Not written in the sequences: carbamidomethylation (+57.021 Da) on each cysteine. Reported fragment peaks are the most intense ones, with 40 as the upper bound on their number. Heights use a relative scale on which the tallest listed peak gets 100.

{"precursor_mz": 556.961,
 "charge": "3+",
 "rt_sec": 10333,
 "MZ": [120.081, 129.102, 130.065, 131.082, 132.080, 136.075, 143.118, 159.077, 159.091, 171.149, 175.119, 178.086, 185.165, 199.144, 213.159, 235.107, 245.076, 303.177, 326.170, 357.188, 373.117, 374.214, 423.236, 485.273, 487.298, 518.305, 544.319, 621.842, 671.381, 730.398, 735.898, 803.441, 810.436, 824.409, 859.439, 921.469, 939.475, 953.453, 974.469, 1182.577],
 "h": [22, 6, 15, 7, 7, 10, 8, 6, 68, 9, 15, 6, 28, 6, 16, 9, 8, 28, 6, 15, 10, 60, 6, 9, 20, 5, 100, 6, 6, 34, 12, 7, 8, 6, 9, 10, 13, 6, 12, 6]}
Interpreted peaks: 175.119 = y1 +R; 303.177 = y3 +GA; 374.214 = y4 +A; 487.298 = y5 +I; 544.319 = y6 +G; 730.398 = y7 +W; 859.439 = y8 +E; 974.469 = y9 +D; 213.159 = b2 +IV; 485.273 = b6; 810.436 = b9 +PLD; 939.475 = b10 +E; 1182.577 = b12 +WG; 357.188 = y4-NH3; 921.469 = b10-H2O; 185.165 = a2; 131.082 = internal GT-CO; 159.077 = internal GT; 245.076 = internal DE; 326.170 = internal PLD; 159.091 = immonium W
Proposed sequence: IVGGTGPLDEWGIAGAR (99%)
PTMs: none; Chemical formula: C74H117N21O23; Calculated monoisotopic mass: 1667.8631 Da; Backbone bonds with an ion: 10 of 16; Observed mass: 1667.861 Da; Order taken from the database: I1-V2, G3-G6, P7-L8, G15-A16

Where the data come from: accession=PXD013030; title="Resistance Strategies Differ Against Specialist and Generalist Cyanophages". Proteolysis was carried out with trypsin. These are HCD spectra acquired on Q Exactive.